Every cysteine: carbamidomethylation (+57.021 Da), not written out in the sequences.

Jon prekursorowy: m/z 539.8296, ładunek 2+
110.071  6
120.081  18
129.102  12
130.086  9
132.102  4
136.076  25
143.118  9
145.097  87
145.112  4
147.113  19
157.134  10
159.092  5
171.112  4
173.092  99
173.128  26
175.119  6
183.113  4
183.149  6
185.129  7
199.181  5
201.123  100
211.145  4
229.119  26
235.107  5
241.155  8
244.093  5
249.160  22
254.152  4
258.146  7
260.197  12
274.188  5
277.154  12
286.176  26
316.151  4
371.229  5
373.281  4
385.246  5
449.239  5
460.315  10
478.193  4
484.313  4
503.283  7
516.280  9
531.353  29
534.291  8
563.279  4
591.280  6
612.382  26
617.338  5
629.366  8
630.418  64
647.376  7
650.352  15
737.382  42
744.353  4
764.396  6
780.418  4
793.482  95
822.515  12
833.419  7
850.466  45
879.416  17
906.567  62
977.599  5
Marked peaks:
m/z 147.113: y1 +K
m/z 260.197: y2 +I
m/z 373.281: y3 +L
m/z 460.315: y4 +S
m/z 531.353: y5 +A
m/z 630.418: y6 +V
m/z 793.482: y7 +Y
m/z 906.567: y8 +L
m/z 977.599: y9 +A
m/z 173.092: b2 +TA
m/z 286.176: b3 +L
m/z 449.239: b4 +Y
m/z 129.102: y1-H2O
m/z 130.086: y1-NH3
m/z 145.097: a2
m/z 143.118: int VA-CO
m/z 157.134: int AL-CO
m/z 171.112: int VA
m/z 173.128: int SL-CO
m/z 183.113: int SL-H2O
m/z 185.129: int AL
m/z 201.123: int SL
m/z 249.160: int LY-CO
m/z 258.146: int VAS
m/z 277.154: int LY
m/z 371.229: int VASL
m/z 385.246: int ASLI
m/z 136.076: imm Y
Candidate peptides:
1) TALYVASLIK [99%]
Mods: none; Elemental formula: C51H87N11O14; Calculated monoisotopic mass: 1077.6434 Da; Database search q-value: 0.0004; Cleavage: one end was not made by the enzyme

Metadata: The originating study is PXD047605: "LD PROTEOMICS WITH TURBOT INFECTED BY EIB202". The material is from Scophthalmus maximus. Experimental condition: material: liver lipid droplets; time: 48 hours post-injection; treatment: PBS injection (control). Digestion protease: trypsin. Spectra were recorded on Q Exactive HF using HCD fragmentation.